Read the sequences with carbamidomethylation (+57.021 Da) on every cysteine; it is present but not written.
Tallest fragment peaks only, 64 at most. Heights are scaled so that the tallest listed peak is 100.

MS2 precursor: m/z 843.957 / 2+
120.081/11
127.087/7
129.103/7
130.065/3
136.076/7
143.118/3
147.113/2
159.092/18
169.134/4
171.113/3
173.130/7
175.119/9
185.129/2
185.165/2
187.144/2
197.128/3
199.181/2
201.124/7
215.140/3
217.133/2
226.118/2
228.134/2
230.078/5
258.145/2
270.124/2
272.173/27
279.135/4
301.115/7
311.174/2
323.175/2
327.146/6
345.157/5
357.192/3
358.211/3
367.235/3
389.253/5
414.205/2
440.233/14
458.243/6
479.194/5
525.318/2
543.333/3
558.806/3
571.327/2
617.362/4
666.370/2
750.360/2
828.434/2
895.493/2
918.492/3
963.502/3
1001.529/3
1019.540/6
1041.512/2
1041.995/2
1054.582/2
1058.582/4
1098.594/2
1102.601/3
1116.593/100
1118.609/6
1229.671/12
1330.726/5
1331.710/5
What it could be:
- IGWTLPTSVDIDTLR | 99%
Mods: none
Formula: C76H123N19O24
Share of listed intensity explained: 57%
Bonds covered: 9 of 14
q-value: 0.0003
Protein: N-hydroxyarylamine O-acetyltransferase (nhoA, A0A7H8UGM5)
Protein positions: 12-26
Protein's organism: Enterobacter cloacae
Measured neutral mass: 1685.899 Da
Marked peaks: y10+ at 1116.593; imm(W) at 159.092; b4-H2O+ at 440.233; y11+ at 1229.671; y1+ at 175.119; y9+ at 1019.540; internal GWT-H2O at 327.146; b4+ at 458.243; y12+ at 1330.726; internal GWT at 345.157; y3+ at 389.253; y5+ at 617.362; b2+ at 171.113; y9-H2O+ at 1001.529; b3+ at 357.192; y8+ at 918.492; internal TL-H2O at 197.128; y10++ at 558.806; a2+ at 143.118; internal TL at 215.140; a5+ at 543.333; b5+ at 571.327; internal TL-CO at 187.144; y10-H2O+ at 1098.594

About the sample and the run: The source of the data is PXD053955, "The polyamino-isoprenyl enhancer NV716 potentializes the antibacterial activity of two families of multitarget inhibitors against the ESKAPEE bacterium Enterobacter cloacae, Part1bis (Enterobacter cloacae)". Organism(s): Enterobacter cloacae. Sample conditions: strain: ATCC 23355; material: cell lysate; extract: streptavidin enrichment of click-labelled proteins. Digestion: trypsin. Instrument of acquisition: Q Exactive Plus. Where isotope peaks gave a fragment's charge, it was converted to its singly charged m/z.